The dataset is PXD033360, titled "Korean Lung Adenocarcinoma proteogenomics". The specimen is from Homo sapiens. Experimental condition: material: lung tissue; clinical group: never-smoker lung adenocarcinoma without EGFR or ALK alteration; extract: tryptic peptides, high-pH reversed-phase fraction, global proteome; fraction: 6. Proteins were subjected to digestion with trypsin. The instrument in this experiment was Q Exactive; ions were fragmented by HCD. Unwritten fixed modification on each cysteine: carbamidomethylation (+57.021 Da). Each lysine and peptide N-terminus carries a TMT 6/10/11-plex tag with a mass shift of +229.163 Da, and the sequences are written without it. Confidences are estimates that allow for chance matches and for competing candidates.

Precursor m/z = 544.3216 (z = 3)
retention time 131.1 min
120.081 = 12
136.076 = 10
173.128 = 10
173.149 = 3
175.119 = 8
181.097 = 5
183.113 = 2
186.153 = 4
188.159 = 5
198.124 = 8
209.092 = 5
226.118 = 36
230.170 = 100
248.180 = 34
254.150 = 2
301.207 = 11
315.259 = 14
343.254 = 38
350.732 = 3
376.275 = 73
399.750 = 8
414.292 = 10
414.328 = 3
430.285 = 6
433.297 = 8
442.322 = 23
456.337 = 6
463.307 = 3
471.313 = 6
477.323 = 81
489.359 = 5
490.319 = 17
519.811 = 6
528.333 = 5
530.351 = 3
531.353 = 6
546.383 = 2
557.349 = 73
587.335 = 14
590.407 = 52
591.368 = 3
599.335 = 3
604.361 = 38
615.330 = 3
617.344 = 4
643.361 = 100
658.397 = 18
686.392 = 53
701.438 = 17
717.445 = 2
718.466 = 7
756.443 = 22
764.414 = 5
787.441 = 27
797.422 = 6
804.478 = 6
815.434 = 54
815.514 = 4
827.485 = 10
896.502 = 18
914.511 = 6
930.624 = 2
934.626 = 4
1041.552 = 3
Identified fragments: [(376.28, "y1"), (490.32, "y2"), (604.36, "y3"), (717.45, "y4"), (804.48, "y5"), (301.21, "b1"), (414.29, "b2"), (471.31, "b3"), (528.33, "b4"), (643.36, "b5"), (756.44, "b6"), (827.49, "b7"), (914.51, "b8"), (587.34, "y3-NH3"), (896.50, "b8-H2O"), (230.17, "tag ion")]
Peptide: ALGGDLASINNK - 0.99
PTMs: only the fixed ones | Elemental formula: C65[13C]8H125N17[15N]2O22 | Calculated monoisotopic mass: 1629.9456 Da | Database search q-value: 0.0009 | Source protein: Macrophage mannose receptor 1 (MRC1, P22897) | Position in protein: 682-693 | Neutral mass: 1629.943 Da | Residues the ladder does not order: none